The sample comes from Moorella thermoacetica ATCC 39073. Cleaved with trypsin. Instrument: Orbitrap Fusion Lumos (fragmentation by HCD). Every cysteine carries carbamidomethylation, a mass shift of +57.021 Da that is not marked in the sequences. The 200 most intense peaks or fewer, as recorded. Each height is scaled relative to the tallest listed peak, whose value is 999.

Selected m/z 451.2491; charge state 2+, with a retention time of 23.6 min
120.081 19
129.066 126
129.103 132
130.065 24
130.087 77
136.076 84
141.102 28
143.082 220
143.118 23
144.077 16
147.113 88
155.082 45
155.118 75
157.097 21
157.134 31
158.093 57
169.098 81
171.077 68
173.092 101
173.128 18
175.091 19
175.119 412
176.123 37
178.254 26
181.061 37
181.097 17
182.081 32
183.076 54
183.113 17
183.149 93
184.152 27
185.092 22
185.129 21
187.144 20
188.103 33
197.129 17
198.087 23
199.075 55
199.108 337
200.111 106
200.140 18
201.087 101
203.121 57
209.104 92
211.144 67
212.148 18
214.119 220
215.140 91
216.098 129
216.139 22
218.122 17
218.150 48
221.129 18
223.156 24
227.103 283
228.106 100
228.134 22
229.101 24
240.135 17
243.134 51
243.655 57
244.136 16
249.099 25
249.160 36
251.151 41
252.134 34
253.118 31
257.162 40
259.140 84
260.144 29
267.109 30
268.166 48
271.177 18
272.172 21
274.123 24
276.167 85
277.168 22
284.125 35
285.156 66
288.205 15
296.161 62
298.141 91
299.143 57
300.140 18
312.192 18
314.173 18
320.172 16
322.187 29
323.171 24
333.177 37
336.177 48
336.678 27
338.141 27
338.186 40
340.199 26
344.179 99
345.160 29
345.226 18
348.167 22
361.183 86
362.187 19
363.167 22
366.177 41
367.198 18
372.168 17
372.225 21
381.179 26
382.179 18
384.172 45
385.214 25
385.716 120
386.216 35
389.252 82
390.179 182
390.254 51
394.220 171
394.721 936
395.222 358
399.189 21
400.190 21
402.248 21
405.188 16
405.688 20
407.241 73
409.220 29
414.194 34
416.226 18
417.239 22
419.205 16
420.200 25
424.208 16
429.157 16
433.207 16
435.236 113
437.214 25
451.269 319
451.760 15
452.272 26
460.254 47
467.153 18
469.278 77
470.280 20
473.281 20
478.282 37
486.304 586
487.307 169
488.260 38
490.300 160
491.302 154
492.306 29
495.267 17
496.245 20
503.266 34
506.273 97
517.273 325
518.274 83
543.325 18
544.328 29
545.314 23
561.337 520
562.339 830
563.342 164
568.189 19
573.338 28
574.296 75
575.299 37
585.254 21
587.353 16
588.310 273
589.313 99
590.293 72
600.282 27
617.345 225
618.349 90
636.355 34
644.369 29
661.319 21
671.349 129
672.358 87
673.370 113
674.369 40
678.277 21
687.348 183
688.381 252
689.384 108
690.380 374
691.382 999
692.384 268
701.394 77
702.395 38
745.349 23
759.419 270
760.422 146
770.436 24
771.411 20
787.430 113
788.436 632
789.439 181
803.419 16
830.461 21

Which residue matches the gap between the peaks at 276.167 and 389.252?
Observed difference: 113.085. Matching residue: leucine or isoleucine (L/I). Residue mass: 113.084.

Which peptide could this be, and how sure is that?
{"AAAAMPLTR": "99%"}

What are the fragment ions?
486.30 = y(4), 175.12 = y(1), 759.42 = y(7), 688.38 = y(6), 617.35 = y(5), 143.08 = b(2), 214.12 = b(3), 487.31 = y(4) isotope, 760.42 = y(7) isotope, 689.38 = y(6) isotope, 618.35 = y(5) isotope, 276.17 = y(2), 259.14 = y(2)-NH3, 389.25 = y(3), 469.28 = y(4)-NH3, 285.16 = b(4), 243.66 = y(4)²⁺, 158.09 = y(1)-NH3, 257.16 = a(4), 176.12 = y(1) isotope, 345.16 = int(AAAM), 260.14 = y(2)-NH3 isotope, 274.12 = int(AAM), 277.17 = y(2) isotope, 830.46 = y(8), 372.23 = y(3)-NH3, 470.28 = y(4)-NH3 isotope, 312.19 = int(PLT), 300.14 = int(AMP)
Likely also present: EALAGVADR, charge 2, m/z 451.24; its peaks: 201.09 = b(2), 314.17 = b(3), 361.18 = y(3), 460.25 = y(4), 517.27 = y(5), 588.31 = y(6), 701.39 = y(7)